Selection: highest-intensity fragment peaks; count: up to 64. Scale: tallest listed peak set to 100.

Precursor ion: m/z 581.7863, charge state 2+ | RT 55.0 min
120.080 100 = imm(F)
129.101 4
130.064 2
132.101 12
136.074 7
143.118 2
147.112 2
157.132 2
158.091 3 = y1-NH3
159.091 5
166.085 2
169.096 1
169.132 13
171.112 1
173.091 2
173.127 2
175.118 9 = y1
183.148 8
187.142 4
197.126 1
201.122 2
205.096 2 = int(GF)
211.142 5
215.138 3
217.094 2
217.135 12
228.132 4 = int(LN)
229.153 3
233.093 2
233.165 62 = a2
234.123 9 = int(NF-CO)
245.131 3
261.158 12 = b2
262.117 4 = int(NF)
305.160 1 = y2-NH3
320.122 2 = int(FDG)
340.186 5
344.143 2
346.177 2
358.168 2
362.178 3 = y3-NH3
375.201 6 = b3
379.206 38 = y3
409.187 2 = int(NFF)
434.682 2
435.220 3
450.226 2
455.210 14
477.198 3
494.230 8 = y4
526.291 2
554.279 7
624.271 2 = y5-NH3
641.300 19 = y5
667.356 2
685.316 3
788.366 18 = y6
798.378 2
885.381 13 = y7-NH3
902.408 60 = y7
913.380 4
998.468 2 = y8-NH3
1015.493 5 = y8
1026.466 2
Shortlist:
1. FLNFFDGFR, 50%
2. FINFFDGFR, 50%
Leucine and isoleucine cannot be told apart here.

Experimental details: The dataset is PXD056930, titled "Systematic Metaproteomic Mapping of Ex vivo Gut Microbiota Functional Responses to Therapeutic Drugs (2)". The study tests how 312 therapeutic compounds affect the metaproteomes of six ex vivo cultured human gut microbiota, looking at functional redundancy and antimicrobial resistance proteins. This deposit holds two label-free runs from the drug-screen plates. Protease used: trypsin. Instrument used: Orbitrap Exploris 480. Fragmentation used: HCD.